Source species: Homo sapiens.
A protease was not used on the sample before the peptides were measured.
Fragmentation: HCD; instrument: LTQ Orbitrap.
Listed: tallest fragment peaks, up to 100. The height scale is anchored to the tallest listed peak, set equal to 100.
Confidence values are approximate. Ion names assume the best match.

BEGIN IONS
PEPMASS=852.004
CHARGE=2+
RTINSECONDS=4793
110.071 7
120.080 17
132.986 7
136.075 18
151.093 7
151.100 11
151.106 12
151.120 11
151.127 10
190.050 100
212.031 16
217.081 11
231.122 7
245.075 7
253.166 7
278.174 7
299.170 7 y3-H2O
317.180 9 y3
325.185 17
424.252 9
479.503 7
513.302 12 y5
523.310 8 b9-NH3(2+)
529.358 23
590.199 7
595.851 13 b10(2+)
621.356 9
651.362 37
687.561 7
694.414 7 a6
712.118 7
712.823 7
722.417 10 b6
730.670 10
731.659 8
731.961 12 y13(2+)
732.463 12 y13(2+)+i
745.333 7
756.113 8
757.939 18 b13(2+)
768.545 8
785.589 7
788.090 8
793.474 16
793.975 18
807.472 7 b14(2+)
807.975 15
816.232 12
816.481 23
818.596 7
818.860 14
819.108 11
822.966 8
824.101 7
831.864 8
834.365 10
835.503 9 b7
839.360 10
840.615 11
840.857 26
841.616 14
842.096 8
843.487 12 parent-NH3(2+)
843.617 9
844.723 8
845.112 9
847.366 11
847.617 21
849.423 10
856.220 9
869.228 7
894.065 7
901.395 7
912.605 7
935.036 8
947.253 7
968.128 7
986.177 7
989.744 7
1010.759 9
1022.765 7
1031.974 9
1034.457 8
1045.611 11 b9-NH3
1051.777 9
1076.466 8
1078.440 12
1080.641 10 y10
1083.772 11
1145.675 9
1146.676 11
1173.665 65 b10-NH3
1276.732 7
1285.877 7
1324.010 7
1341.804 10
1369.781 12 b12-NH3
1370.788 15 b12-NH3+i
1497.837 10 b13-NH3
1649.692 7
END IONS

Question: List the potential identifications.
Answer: (pyro)-QELLRVLRAQPVQVA [confident, 99%]